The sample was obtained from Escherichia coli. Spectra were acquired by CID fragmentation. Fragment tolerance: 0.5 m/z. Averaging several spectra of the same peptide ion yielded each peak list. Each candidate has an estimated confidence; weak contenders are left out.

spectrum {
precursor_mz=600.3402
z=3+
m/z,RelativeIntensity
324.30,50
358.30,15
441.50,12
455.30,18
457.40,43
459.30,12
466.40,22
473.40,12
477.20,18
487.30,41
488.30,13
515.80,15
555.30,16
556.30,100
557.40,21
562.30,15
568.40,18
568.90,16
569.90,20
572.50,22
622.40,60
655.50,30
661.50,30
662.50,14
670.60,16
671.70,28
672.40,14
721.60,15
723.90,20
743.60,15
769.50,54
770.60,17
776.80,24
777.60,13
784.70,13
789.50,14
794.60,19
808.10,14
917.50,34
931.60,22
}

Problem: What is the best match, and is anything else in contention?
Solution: LAEYIAQQLNVVVNPK (0.99)

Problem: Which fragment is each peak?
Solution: y3 358.30, y4 457.40, b8 2+ or b4-H2O 459.30, b4 477.20, b9 2+ 515.80, y5 556.30, y5 isotope 557.40, y10 2+ 569.90, b11 2+ 622.40, y6 655.50, b6 661.50, b6 isotope 662.50, b13 2+ 721.60, y13 2+ 743.60, y7 769.50, y7 isotope 770.60, b7 789.50, y14 2+ 808.10, b8 917.50

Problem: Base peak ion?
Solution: Identity of m/z 556.30: y5 - the last 5 residues (VVNPK), charge 1+.